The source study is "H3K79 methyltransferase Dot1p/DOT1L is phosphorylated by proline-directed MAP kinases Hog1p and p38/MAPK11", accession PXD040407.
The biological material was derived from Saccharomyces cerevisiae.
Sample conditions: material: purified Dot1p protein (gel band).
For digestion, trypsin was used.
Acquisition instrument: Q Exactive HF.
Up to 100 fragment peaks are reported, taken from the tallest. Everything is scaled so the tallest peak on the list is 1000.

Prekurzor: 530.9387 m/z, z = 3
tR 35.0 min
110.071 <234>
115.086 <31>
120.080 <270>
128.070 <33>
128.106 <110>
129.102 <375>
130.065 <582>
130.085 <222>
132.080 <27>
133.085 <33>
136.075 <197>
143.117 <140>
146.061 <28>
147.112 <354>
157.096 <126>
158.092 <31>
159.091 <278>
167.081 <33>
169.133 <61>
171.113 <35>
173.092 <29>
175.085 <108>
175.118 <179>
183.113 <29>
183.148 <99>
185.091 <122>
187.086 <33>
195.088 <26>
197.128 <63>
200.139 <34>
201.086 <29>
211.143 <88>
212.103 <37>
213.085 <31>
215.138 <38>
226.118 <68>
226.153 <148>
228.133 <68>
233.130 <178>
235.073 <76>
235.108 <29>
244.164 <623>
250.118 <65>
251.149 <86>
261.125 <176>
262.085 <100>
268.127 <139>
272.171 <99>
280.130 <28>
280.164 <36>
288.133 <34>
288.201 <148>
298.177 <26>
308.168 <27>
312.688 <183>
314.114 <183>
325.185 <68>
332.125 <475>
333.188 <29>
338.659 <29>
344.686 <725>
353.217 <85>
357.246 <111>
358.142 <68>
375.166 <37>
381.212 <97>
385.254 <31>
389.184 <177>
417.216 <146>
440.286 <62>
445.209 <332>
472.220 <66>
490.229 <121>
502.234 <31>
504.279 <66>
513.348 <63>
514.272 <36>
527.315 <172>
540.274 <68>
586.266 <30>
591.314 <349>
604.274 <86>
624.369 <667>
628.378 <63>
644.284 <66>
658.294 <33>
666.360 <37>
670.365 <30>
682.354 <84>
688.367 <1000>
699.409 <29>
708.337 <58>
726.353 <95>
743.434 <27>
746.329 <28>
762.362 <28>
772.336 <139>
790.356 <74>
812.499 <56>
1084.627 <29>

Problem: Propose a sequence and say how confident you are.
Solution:
  M(+15.99)LQTWGGIPSM(+15.99)LPK	0.99

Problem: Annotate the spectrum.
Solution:
129.10 y1-H2O
130.09 y1-NH3
147.11 y1
159.09 imm W
197.13 b2-CH4SO
226.15 y2-H2O
228.13 int(GGI)
233.13 a2
244.16 y2
261.13 b2
280.16 int(IPS-H2O)
298.18 int(IPS)
312.69 y6-CH4SO++
314.11 int(PSM(+15.99)-H2O)
325.19 b3-CH4SO
332.13 int(PSM(+15.99))
344.69 y6++
357.25 y3
389.18 b3
440.29 y4-CH4SO
445.21 int(IPSM(+15.99))
472.22 b4-H2O
490.23 b4
504.28 y4
527.32 y5-CH4SO
591.31 y5
624.37 y6-CH4SO
658.29 b5-H2O
688.37 y6
726.35 b7-CH4SO
772.34 b7-H2O
790.36 b7

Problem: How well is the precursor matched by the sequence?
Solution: The calculated m/z comes out at 530.9388, for an error of -0.2 ppm.

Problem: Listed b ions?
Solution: b2, b3, b4 and b7.